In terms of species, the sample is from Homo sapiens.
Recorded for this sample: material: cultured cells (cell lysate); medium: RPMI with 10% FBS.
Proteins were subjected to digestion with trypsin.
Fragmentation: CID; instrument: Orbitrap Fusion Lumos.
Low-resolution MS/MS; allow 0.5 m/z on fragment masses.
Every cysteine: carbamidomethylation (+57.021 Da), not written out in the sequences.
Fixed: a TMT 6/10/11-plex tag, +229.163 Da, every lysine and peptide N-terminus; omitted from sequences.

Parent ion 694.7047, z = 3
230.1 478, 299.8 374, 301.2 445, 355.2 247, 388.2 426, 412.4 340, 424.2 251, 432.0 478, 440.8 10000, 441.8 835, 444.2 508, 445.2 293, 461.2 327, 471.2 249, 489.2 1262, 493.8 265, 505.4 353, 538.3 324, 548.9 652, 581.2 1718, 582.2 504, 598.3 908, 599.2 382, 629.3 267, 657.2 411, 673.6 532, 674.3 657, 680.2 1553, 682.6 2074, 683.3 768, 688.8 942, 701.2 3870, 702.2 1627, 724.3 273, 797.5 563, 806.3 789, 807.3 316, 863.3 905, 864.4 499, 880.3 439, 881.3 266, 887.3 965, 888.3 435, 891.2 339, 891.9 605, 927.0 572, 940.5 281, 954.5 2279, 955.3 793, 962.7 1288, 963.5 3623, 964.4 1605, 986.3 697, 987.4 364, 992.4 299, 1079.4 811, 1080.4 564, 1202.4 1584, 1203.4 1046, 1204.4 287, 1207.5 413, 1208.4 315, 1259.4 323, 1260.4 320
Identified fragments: [(444.2, "y3 +LRR"), (880.3, "y8"), (440.8, "y8^2"), (505.4, "y9^2 +E"), (548.9, "y10^2 +S"), (797.5, "y14^2"), (891.2, "y16^2 +ST"), (301.2, "b1 +A"), (388.2, "b2 +S"), (489.2, "b3 +T"), (701.2, "b5 +PD"), (887.3, "b6 +W"), (986.3, "b7 +V"), (1202.4, "b9 +SE"), (954.5, "b16^2"), (581.2, "y5-17"), (806.3, "y7-17"), (863.3, "y8-17"), (992.4, "y9-17"), (1079.4, "y10-17"), (471.2, "b3-18"), (598.3, "y5 or y11^2"), (682.6, "y12-18^2 or y12-17^2"), (688.8, "parent-18^3"), (582.2, "y5-17 iso1"), (702.2, "b5 iso1"), (807.3, "y7-17 iso1"), (864.4, "y8-17 iso1"), (881.3, "y8 iso1"), (888.3, "b6 iso1"), (987.4, "b7 iso1"), (1080.4, "y10-17 iso1"), (1203.4, "b9 iso1")]
Best candidate: ASTPDWVSEGPQPGLRR, secure, 99%
Modified residues: only the fixed ones
Elemental formula: C88[13C]4H145N26[15N]O28
Calculated monoisotopic mass: 2081.0857 Da
Mass error: +3.2 ppm
Explained intensity: 67%
Cleavages seen: 10 of 16
Taxon: Homo sapiens
Stretches of unproven order: P4-D5, G10-G14, L15-R16